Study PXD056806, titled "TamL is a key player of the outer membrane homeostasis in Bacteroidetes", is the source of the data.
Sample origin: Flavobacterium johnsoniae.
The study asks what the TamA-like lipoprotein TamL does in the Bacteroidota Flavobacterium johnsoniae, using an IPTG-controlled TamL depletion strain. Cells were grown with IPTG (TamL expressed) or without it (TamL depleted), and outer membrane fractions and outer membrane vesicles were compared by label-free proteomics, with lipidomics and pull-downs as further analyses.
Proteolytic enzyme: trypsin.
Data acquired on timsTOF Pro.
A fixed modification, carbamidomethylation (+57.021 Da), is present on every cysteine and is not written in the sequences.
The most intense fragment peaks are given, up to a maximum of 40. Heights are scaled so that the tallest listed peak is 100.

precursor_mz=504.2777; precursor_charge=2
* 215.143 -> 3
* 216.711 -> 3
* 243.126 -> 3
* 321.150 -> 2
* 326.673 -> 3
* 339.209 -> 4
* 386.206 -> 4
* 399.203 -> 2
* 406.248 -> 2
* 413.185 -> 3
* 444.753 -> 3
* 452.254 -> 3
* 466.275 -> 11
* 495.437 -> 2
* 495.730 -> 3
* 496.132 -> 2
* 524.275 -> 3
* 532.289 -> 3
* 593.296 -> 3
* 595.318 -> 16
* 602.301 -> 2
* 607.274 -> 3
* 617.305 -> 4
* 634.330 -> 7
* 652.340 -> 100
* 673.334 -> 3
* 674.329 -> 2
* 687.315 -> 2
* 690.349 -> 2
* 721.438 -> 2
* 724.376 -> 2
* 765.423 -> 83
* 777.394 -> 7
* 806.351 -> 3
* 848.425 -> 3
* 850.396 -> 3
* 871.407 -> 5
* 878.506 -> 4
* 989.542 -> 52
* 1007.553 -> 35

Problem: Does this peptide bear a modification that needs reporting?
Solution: Negative.

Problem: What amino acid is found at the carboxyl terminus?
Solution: Arginine (R)

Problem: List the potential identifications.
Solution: ELLGEYKR (confident)

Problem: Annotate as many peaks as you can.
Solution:
- y5^2, 326.673
- y3, 466.275
- b5-H2O, 524.275
- y4, 595.318
- y5-H2O, 634.330
- y5, 652.340
- y6, 765.423
- y7, 878.506
- precursor, 1007.553

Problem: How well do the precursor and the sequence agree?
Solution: The calculated m/z equals 504.2796; accordingly, the error equals -3.9 ppm.